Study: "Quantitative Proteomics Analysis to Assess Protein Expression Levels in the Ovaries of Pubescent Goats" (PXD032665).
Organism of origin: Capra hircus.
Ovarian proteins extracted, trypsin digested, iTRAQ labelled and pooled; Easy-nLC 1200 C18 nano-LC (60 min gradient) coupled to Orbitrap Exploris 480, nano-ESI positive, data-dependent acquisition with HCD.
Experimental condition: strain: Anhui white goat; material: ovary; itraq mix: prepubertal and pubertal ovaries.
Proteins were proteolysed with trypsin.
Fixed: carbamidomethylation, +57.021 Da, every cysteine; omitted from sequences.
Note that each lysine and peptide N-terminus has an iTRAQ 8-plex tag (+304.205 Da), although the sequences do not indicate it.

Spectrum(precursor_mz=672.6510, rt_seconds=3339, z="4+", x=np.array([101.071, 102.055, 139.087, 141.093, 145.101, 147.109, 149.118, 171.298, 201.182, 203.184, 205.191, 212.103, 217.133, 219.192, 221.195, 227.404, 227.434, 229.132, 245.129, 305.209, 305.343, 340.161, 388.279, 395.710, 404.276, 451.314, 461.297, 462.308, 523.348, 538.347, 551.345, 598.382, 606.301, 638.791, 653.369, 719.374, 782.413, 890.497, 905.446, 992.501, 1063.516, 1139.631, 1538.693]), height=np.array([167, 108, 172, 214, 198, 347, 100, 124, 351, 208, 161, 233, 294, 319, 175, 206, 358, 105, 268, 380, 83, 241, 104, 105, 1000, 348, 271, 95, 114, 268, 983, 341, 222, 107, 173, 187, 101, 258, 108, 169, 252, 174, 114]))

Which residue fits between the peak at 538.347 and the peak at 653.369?
Here the gap is 115.022, a match for aspartate (D) with its residue mass of 115.027.

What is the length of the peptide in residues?
A total of 15 residues.

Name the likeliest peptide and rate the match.
#1 VFPNQILKPFLEDSK - 0.99

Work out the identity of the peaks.
101.071  Imm-Q
102.055  Imm-E
305.209  cleaved tag
340.161  PNQ internal
404.276  b1
451.314  y1
523.348  a2
538.347  y2
551.345  b2
653.369  y3
782.413  y4
890.497  b5

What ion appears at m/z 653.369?
m/z 653.369 is identified as y3, representing the last 3 residues (DSK), charge 1+.

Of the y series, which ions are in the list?
y1, y2, y3 and y4.

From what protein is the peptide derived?
Large ribosomal subunit protein uL10m (MRPL10, A0A452GAC6), residues 124 to 138.